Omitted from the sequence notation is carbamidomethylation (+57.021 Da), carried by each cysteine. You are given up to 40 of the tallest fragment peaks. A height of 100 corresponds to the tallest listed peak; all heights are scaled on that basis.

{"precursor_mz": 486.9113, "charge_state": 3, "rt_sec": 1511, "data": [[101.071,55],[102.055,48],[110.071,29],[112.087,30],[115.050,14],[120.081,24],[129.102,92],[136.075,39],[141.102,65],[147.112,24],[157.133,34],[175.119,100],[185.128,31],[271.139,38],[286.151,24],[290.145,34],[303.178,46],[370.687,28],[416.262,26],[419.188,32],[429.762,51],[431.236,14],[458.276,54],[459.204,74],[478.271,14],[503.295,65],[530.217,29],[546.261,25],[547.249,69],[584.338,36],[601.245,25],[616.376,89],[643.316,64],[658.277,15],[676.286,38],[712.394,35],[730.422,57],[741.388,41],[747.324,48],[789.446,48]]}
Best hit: VK(+114.04)ELQAEQEDR
Assignment confidence: 99%
Modifications: a diglycine remnant of ubiquitin on K2 | Chemical formula: C59H99N19O24 | Monoisotopic mass: 1457.7110 Da | Precursor neutral mass: 1457.712 Da | Order not fixed by the main ion series: V1-L4
Annotated peaks: 175.119 y(1) | 290.145 y(2) | 419.188 y(3) | 547.249 y(4) | 676.286 y(5) | 747.324 y(6) | 584.338 b(4) | 712.394 b(5) | 530.217 y(4)-NH3 | 658.277 y(5)-H2O | 101.071 imm. Q | 102.055 imm. E | 112.087 imm. R-NH3

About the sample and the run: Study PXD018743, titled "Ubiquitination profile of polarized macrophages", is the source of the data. Source organism: Mus musculus. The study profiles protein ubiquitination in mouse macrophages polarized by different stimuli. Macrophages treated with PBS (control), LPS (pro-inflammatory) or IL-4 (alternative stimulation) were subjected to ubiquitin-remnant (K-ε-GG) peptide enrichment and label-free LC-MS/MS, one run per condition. Experimental condition: material: macrophages; treatment: lipopolysaccharide; extract: K-ε-GG ubiquitin remnant peptide enrichment. The protein sample was treated with trypsin for digestion. Instrument: Q Exactive (fragmentation by HCD).